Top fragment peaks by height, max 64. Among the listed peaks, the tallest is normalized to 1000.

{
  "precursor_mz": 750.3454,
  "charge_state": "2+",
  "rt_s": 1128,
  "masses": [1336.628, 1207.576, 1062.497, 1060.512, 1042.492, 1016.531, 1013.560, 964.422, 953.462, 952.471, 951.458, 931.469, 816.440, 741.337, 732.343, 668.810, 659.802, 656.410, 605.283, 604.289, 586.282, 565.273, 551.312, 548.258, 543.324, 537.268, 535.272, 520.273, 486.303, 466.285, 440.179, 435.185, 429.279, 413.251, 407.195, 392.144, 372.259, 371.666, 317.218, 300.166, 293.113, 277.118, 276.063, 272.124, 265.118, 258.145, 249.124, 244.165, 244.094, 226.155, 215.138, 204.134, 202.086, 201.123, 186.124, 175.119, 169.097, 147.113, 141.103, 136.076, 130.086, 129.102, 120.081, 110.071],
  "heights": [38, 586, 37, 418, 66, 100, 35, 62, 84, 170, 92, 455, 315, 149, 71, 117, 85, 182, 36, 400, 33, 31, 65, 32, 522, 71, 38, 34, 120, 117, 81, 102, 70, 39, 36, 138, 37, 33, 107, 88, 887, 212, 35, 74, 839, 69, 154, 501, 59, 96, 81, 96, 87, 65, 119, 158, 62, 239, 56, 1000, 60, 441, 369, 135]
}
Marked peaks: 120.081 = F immonium, 129.102 = y1-H2O+, 130.086 = y1-NH3+, 136.076 = Y immonium, 147.113 = y1+, 186.124 = int(GK), 226.155 = y2-H2O+, 244.165 = y2+, 249.124 = int(EF-CO), 265.118 = a2+, 276.063 = int(DC(+57.02)), 277.118 = int(EF), 293.113 = b2+, 300.166 = int(GGGK), 372.259 = y3+, 392.144 = int(FED), 429.279 = y4+, 440.179 = b3+, 486.303 = y5+, 543.324 = y6+, 604.289 = y11++, 656.410 = y7+, 659.802 = y12-H2O++, 668.810 = y12++, 741.337 = precursor-H2O++, 816.440 = y8+, 931.469 = y9+, 1042.492 = y10-H2O+, 1060.512 = y10+, 1207.576 = y11+, 1336.628 = y12+
Peptide call: YEFEDC(+57.02)LGGGKPK
Assignment confidence: 99%
Modifications: carbamidomethylation on C6; Calculated mass: 1498.6762 Da; Mass error: +0.0 ppm; Matched intensity: 79%; Bonds covered: 12 of 12; Protein match: Ubiquitin-like modifier-activating enzyme ATG7 (ATG7, O95352); Taxon: Homo sapiens; Measured neutral mass: 1498.676 Da; Order not shown by the fragments: none

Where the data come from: The sample material stems from Homo sapiens. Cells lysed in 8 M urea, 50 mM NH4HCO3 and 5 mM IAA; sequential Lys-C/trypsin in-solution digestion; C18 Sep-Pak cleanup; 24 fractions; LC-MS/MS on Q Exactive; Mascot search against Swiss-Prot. Experimental condition: run type: fraction series; strain: Hep3B; material: cells; health: hepatocellular carcinoma; method: Q Exactive, data-dependent LC-MS/MS; fraction: fraction 22. Which fragmentation method? HCD.